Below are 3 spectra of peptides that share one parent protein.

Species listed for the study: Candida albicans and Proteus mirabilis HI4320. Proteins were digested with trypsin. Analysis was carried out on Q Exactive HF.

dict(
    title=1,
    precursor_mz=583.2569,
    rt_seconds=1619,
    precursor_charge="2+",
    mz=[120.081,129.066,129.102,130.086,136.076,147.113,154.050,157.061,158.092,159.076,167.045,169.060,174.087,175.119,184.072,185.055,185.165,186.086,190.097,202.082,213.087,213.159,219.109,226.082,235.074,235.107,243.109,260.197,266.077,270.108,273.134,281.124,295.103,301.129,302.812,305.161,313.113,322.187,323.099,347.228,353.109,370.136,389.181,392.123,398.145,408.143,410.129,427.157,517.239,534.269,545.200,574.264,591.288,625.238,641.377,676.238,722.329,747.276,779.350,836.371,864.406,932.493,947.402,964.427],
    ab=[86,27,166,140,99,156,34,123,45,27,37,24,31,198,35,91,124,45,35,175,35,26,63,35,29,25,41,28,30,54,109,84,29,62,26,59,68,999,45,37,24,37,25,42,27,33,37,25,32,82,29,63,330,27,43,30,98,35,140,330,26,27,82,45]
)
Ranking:
1. SNQGGMGPDFR (confidence 0.99)
Labelled peaks:
  120.08 immonium F
  158.09 y_1-NH3
  174.09 a_2
  175.12 y_1
  184.07 b_2-H2O
  185.06 b_2-NH3
  186.09 QG internal
  202.08 b_2
  213.09 PD internal
  243.11 NQ internal
  270.11 GPD internal
  305.16 y_2-NH3
  313.11 b_3-NH3
  322.19 y_2
  370.14 b_4-NH3
  427.16 b_5-NH3
  517.24 y_4-NH3
  534.27 y_4
  574.26 y_5-NH3
  591.29 y_5
  722.33 y_6
  779.35 y_7
  836.37 y_8
  947.40 y_9-NH3
  964.43 y_9
Probable second peptide in the scan: HYDEMAASLK, charge 2, m/z 582.77; its peaks: y_1 147.11, y_2 260.20, b_2 301.13, y_3 347.23, b_4 545.20, b_5 676.24, b_6 747.28, y_8 864.41

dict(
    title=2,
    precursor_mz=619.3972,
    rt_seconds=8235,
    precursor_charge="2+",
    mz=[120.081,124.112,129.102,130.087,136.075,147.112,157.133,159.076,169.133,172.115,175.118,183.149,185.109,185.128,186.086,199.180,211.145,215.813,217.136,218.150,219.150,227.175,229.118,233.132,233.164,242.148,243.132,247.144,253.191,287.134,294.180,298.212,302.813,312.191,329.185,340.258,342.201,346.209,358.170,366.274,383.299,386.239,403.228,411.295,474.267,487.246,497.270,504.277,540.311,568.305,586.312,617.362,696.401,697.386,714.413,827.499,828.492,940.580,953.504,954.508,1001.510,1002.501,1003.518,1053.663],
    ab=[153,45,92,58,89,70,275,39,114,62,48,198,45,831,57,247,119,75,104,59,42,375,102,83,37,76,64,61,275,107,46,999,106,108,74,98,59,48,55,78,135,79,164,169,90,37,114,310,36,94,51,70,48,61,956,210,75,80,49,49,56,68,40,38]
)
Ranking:
1. IALLLPLTGQAK (confidence 0.99)
Labelled peaks:
  129.10 y_1-H2O
  130.09 y_1-NH3
  147.11 y_1
  157.13 a_2
  159.08 TG internal
  183.15 LP-CO internal
  185.13 b_2
  186.09 GQ internal
  199.18 LL-CO internal
  211.15 LP internal
  218.15 y_2
  227.18 LL internal
  287.13 TGQ internal
  294.18 PLT-H2O internal
  298.21 b_3
  312.19 PLT internal
  329.19 y_3-NH3
  340.26 LLL internal
  346.21 y_3
  358.17 TGQA internal
  383.30 a_4
  403.23 y_4
  411.30 b_4
  487.25 y_5-NH3
  497.27 PLTGQ internal
  504.28 y_5
  568.31 PLTGQA internal
  617.36 y_6
  696.40 y_7-H2O
  697.39 y_7-NH3
  714.41 y_7
  827.50 y_8
  940.58 y_9
  1053.66 y_10

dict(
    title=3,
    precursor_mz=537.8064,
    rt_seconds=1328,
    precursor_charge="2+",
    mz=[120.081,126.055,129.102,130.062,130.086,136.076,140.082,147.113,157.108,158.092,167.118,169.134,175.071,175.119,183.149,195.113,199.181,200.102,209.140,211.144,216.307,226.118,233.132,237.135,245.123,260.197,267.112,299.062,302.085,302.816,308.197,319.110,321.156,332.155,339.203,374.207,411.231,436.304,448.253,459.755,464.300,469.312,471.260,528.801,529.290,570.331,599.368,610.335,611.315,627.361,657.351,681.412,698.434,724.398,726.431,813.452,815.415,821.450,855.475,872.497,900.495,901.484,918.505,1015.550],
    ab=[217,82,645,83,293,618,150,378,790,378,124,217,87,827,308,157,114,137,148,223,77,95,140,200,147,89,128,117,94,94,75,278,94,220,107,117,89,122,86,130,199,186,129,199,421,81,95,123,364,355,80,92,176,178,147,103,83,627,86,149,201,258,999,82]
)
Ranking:
1. RPPIYVSSR (confidence 0.99)
Labelled peaks:
  136.08 immonium Y
  157.11 y_1-H2O
  158.09 y_1-NH3
  167.12 PP-CO internal
  175.07 SS internal
  175.12 y_1
  183.15 PI-CO internal
  195.11 PP internal
  211.14 PI internal
  237.14 b_2-NH3
  245.12 y_2-NH3
  308.20 PPI internal
  332.16 y_3-NH3
  374.21 PIY internal
  411.23 y_7++
  436.30 a_4
  448.25 y_4
  459.76 y_8++
  464.30 b_4
  471.26 PPIY internal
  528.80 precursor-H2O++
  529.29 precursor-NH3++
  570.33 PPIYV internal
  599.37 a_5
  610.34 b_5-NH3
  611.32 y_5
  627.36 b_5
  698.43 a_6
  724.40 y_6
  726.43 b_6
  821.45 y_7
  872.50 a_8
  900.50 b_8
  901.48 y_8-NH3
  918.51 y_8

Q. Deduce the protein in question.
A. Lipoprotein (PMI3692, B4EXP2, Proteus mirabilis).

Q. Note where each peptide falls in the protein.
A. IALLLPLTGQAK (171-182), RPPIYVSSR (475-483), SNQGGMGPDFR (484-494).

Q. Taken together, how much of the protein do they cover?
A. The protein has 590 residues and they cover 32 of them (5%).